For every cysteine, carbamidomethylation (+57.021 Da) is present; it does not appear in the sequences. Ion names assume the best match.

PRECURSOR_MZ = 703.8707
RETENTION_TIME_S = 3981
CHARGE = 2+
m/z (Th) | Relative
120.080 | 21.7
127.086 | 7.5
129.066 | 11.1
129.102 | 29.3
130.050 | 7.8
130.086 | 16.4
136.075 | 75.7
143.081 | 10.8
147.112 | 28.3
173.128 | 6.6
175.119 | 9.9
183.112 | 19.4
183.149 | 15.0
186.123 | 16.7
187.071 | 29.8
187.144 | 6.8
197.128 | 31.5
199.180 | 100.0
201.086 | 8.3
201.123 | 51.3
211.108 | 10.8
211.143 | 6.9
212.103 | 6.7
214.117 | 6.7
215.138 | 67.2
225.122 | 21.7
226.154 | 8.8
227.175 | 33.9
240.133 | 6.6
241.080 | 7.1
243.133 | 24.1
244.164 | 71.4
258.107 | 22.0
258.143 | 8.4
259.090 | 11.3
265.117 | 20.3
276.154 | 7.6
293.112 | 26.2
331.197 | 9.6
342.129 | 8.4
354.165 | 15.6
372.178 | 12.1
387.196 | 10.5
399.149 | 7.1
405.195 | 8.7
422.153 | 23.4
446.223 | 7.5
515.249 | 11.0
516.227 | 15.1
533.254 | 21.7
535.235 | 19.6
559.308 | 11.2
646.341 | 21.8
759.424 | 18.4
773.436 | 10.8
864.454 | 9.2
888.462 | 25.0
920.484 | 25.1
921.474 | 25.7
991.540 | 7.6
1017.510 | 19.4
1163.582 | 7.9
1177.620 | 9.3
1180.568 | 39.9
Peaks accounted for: 129.102 [y1-H2O]; 130.086 [y1-NH3]; 136.075 [imm Y]; 147.112 [y1]; 199.180 [a2]; 227.175 [b2]; 258.143 [y2-H2O]; 276.154 [y2]; 354.165 [internal EEL-H2O]; 372.178 [internal EEL]; 405.195 [y3]; 422.153 [internal YEE]; 515.249 [y4-H2O]; 516.227 [y4-NH3]; 533.254 [y4]; 535.235 [internal IYEE]; 646.341 [y5]; 759.424 [y6]; 888.462 [y7]; 1017.510 [y8]; 1180.568 [y9]
Proposed sequence: LIYEELIQEEK
Confidence in the match: secure, 99%
Chemical formula: C64H103N13O22
Bond coverage: 9 of 10
From protein: Coiled-coil domain-containing protein 112 (Ccdc112, A0AUP1)
Taxon: Mus musculus

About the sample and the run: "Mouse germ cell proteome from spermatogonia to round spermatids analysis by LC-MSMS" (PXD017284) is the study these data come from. Sample organism: Mus musculus. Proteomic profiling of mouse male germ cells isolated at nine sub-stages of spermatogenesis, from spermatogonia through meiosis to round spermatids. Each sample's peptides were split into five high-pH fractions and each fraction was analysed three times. Sample details: material: male germ cells; fraction: fraction 1. Digestion was done with trypsin. Instrument: Q Exactive HF, HCD.